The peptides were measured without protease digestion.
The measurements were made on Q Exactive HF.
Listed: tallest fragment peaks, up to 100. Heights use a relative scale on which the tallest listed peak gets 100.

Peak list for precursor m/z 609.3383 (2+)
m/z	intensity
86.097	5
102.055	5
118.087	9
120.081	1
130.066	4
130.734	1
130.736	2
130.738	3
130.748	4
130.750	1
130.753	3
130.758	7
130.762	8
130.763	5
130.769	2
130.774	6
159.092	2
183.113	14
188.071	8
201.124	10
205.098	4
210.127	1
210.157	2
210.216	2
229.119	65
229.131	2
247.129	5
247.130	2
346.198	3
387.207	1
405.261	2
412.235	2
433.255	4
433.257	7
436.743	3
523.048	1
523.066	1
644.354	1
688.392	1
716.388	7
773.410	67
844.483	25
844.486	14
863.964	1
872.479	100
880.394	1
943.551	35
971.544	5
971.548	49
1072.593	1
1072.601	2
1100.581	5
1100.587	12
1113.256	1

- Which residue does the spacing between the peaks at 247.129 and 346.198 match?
  Spacing 99.069 -> valine (V), residue mass 99.068.

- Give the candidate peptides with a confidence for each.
  RLYPWGVVEV
Conf.: almost certain, 99%

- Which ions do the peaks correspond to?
  86.097 = imm L/I | 102.055 = imm E | 118.087 = y1 | 159.092 = imm W | 229.119 = y2-18 | 247.129 = y2 | 346.198 = y3 | 387.207 = b6^2 | 405.261 = a3 | 433.255 = b3 | 436.743 = b7^2 | 688.392 = a5 | 716.388 = b5 | 773.410 = b6 | 844.483 = a7 | 872.479 = b7 | 943.551 = a8 | 971.548 = b8 | 1072.593 = a9 | 1100.587 = b9

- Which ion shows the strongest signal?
  It is b7 at m/z 872.479: the first 7 residues (RLYPWGV), charge 1+.

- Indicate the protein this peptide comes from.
  Septin-2 (SEPTIN2, Q15019), residues 256 to 265.